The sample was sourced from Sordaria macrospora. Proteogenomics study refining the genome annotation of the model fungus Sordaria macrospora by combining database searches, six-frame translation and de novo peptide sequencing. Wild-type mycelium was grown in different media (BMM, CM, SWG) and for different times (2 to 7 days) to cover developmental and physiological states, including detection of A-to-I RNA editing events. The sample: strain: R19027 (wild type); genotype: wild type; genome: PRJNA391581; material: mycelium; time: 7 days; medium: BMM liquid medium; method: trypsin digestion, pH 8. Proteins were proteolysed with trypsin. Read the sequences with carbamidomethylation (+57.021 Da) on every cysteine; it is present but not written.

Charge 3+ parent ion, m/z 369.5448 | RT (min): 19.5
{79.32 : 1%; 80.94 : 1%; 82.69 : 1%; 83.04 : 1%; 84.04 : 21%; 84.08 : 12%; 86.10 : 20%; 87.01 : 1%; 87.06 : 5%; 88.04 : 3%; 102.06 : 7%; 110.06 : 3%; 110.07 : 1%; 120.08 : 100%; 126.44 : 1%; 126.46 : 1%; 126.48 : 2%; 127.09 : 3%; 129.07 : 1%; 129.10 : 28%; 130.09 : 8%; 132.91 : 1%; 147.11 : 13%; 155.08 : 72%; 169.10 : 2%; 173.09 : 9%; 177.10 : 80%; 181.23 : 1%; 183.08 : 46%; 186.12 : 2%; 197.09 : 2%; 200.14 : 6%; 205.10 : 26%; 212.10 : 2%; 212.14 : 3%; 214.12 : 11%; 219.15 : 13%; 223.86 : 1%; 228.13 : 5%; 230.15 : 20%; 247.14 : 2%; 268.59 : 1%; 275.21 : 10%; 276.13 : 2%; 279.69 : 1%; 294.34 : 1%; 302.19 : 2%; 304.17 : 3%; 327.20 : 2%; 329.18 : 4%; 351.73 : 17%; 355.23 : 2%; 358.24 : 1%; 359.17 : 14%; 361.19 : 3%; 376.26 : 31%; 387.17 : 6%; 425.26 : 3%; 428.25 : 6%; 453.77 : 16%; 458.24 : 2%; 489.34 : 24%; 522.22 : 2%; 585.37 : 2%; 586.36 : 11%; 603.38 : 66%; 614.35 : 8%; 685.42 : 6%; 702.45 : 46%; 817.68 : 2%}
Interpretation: EAGFVNITKK
Confidence: near certain
Mods: none; Elemental formula: C50H83N13O15; Theoretical neutral mass: 1105.6132 Da; Intensity explained: 84%; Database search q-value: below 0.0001; From protein: S-adenosyl-L-methionine-dependent methyltransferase (SMACR_06301, A0A8S8Z9E5); Protein positions: 294-303; Species: Sordaria macrospora; Measured neutral mass: 1105.613 Da; Stretches of unproven order: E1-A2
Peak identities:
- 84.04: imm. E-H2O
- 84.08: imm. K-NH3
- 86.10: imm. L/I
- 87.06: imm. N
- 102.06: a1
- 120.08: imm. F
- 129.07: internal AG
- 129.10: y1-H2O
- 130.09: y1-NH3
- 147.11: y1
- 173.09: a2
- 177.10: internal GF-CO
- 183.08: b2-H2O
- 186.12: internal VN-CO
- 200.14: internal NI-CO
- 205.10: internal GF
- 212.14: internal TK-H2O
- 214.12: internal VN
- 219.15: internal FV-CO
- 228.13: internal NI
- 230.15: internal TK
- 247.14: internal FV
- 275.21: y2
- 276.13: internal AGF
- 302.19: y5(2+)
- 304.17: internal GFV
- 327.20: internal VNI
- 329.18: internal NIT
- 351.73: y6(2+)
- 358.24: y3-H2O
- 361.19: internal FVN
- 376.26: y3
- 387.17: b4-H2O
- 425.26: y7(2+)
- 428.25: internal VNIT
- 453.77: y8(2+)
- 489.34: y4
- 585.37: y5-H2O
- 586.36: y5-NH3
- 603.38: y5
- 685.42: y6-NH3
- 702.45: y6